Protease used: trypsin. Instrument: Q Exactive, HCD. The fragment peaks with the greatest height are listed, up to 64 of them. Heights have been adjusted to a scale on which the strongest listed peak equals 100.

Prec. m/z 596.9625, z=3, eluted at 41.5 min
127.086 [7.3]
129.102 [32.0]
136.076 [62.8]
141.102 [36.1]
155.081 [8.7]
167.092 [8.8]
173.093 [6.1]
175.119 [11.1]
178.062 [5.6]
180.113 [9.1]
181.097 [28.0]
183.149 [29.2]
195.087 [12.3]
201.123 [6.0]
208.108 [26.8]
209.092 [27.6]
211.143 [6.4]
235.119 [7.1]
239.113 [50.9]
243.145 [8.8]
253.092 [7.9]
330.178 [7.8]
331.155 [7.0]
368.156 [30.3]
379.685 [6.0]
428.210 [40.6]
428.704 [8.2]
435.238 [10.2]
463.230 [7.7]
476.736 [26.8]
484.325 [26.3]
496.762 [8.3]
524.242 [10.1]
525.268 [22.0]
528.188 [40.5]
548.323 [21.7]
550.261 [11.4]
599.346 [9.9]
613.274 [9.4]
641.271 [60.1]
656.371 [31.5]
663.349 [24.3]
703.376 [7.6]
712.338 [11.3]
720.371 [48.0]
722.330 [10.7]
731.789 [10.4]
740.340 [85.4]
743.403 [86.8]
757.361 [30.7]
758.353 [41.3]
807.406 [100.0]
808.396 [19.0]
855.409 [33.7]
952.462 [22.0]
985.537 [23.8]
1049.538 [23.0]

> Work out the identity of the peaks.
{"175.119": "y1+", "239.113": "b2+", "368.156": "b3+", "435.238": "y3+", "484.325": "y4-CH4SO+", "528.188": "b4+", "548.323": "y4+", "613.274": "a5+", "641.271": "b5+", "656.371": "y6-CH4SO+", "663.349": "y5+", "720.371": "y6+", "722.330": "b6-H2O+", "740.340": "b6+", "743.403": "y7-CH4SO+", "807.406": "y7+", "985.537": "y8-CH4SO+", "1049.538": "y8+"}

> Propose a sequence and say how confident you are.
THEC(+57.02)LVK(+114.04)SGDLLM(+15.99)R 0.99

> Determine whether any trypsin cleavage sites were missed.
No.

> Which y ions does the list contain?
y1, y3, y4, y5, y6, y7 and y8.

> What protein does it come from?
Pleckstrin homology domain-containing family A member 2 (Plekha2, Q9ERS5), residues 250 to 263.